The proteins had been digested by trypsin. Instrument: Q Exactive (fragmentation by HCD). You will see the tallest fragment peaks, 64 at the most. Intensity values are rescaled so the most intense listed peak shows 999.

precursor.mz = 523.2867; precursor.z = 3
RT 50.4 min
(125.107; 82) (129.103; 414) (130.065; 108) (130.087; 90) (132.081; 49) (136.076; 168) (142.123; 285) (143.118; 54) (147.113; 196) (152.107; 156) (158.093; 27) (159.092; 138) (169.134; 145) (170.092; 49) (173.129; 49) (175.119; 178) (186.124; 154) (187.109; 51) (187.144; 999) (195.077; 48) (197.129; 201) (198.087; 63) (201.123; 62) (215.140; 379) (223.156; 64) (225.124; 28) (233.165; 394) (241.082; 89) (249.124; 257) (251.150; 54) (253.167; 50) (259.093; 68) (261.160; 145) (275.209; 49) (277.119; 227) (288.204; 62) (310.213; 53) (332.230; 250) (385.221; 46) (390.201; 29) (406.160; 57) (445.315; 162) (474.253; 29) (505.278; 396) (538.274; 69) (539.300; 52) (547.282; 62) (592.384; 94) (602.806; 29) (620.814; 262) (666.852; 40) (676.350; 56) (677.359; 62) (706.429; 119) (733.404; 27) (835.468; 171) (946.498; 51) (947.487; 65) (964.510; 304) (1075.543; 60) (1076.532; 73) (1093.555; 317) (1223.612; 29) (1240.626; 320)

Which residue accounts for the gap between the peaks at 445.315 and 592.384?
The observed gap, 147.069, agrees with the residue mass of phenylalanine (F), 147.068.

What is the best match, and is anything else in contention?
1) LTIFEQ(+0.98)ENFLGKK - 99%

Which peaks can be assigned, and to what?
y(1) = 147.113, y(2) = 275.209, y(3) = 332.230, y(4) = 445.315, y(5) = 592.384, y(6) = 706.429, y(7) = 835.468, y(8) = 964.510, y(9) = 1093.555, y(9)^2+ = 547.282, y(10) = 1240.626, y(10)^2+ = 620.814, y(11)^2+ = 677.359, b(2) = 215.140, y(1)-H2O = 129.103, y(1)-NH3 = 130.087, y(8)-H2O = 946.498, y(8)-NH3 = 947.487, y(9)-H2O = 1075.543, y(9)-NH3 = 1076.532, y(9)-H2O^2+ = 538.274, b(2)-H2O = 197.129, b(3)-H2O = 310.213, a(2) = 187.144, int(GK) = 186.124, int(IF-CO) = 233.165, int(EQ(+0.98)-H2O) = 241.082, int(FE-CO) = 249.124, int(EQ(+0.98)) = 259.093, int(IF) = 261.160, int(FE) = 277.119, int(IFE) = 390.201, int(FEQ(+0.98)) = 406.160

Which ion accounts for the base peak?
The signal at m/z 187.144 is annotated a(2): the first 2 residues (LT), charge 1+, minus CO.

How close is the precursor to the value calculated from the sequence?
Calculated m/z 523.2837 implies an error of +5.7 ppm.

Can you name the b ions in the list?
b2.